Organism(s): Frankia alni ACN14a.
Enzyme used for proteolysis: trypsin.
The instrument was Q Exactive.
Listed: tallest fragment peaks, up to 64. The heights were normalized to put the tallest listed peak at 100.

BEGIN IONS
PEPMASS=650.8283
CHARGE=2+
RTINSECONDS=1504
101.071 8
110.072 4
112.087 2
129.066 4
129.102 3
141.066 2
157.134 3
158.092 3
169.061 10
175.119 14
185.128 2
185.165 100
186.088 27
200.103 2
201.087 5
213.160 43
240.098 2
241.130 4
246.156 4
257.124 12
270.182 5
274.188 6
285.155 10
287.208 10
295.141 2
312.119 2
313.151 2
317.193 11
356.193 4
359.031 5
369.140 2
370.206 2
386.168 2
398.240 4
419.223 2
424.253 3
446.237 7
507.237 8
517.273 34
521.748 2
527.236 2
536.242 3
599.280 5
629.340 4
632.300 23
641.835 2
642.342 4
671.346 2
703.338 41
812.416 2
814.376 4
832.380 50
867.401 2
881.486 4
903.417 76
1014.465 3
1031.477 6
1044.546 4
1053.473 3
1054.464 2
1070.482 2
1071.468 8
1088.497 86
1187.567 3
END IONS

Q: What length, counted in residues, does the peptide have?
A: 13 amino acid residues.

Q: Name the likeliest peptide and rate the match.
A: LVGQAEADAEAAR
Est. probability: 99%
Alternative assignments: none

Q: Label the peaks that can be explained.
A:
| m/z | ion |
|---|---|
| 175.119 | y1 |
| 246.156 | y2 |
| 317.193 | y3 |
| 446.237 | y4 |
| 517.273 | y5 |
| 632.300 | y6 |
| 703.338 | y7 |
| 832.380 | y8 |
| 903.417 | y9 |
| 1031.477 | y10 |
| 1088.497 | y11 |
| 1187.567 | y12 |
| 213.160 | b2 |
| 270.182 | b3 |
| 398.240 | b4 |
| 158.092 | y1-17 |
| 814.376 | y8-18 |
| 507.237 | y10-18^2+ |
| 1070.482 | y11-18 |
| 1071.468 | y11-17 |
| 536.242 | y11-17^2+ |
| 185.165 | a2 |
| 186.088 | internal-GQ |
| 200.103 | internal-QA |
| 201.087 | internal-AE |
| 257.124 | internal-GQA |
| 285.155 | internal-VGQ |
| 356.193 | internal-VGQA |
| 386.168 | internal-GQAE |
| 101.071 | immonium Q |
| 112.087 | immonium R-17 |

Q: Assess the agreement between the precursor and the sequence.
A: By calculation the m/z is 650.8282, which means an error of +0.1 ppm.

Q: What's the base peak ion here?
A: At m/z 185.165: a2, corresponding to the first 2 residues (LV), charge 1+, minus CO.